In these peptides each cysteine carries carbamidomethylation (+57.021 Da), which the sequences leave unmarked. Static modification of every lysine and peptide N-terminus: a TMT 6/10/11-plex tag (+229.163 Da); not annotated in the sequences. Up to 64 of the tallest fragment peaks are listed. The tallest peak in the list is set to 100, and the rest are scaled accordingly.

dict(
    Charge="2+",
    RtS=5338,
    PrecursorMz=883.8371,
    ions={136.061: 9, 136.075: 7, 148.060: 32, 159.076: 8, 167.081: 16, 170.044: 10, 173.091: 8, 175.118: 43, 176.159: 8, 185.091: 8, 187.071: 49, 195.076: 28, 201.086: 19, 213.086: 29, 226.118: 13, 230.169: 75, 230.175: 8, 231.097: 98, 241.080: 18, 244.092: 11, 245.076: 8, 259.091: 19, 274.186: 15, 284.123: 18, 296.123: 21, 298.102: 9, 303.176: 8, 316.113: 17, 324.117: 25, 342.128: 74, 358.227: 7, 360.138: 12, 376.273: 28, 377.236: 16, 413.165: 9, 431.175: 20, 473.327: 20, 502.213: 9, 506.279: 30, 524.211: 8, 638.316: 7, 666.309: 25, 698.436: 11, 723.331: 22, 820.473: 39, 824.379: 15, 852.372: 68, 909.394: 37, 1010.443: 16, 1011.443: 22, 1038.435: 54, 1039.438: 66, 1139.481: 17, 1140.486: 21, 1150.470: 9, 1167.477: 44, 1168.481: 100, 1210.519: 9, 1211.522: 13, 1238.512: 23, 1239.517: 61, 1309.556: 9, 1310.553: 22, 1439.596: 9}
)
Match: FECGEGEEAAET(ph)E
Probability: 99%
Alternative assignments: none in contention
Modifications: phosphorylation on T12
Molecular formula: C66[13C]4H105N15[15N]O33PS
Theoretical neutral mass: 1765.6593 Da
Precursor error: +0.2 ppm
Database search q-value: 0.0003
Precursor neutral mass: 1765.660 Da
Peak identities:
148.06 y1
230.17 cleaved tag
231.10 y2-H3PO4
244.09 int(GEG)
298.10 int(EGE-H2O)
316.11 int(EGE)
360.14 y3-H3PO4
377.24 b1
431.18 y4-H3PO4
502.21 y5-H3PO4
506.28 b2
638.32 a3
666.31 b3
723.33 b4
824.38 a5
852.37 b5
909.39 b6
1010.44 a7
1038.44 b7
1039.44 b7 M+1
1139.48 a8
1140.49 a8 M+1
1167.48 b8
1210.52 a9
1211.52 a9 M+1
1238.51 b9
1309.56 b10

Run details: The sample comes from Homo sapiens. Experimental condition: material: cells; medium: IMDM with GlutaMAX and 10% fetal bovine serum; extract: pSer/pThr phosphopeptides (Ti4+-IMAC). Proteins were proteolysed with trypsin. Spectra were recorded on Q Exactive Plus using HCD fragmentation.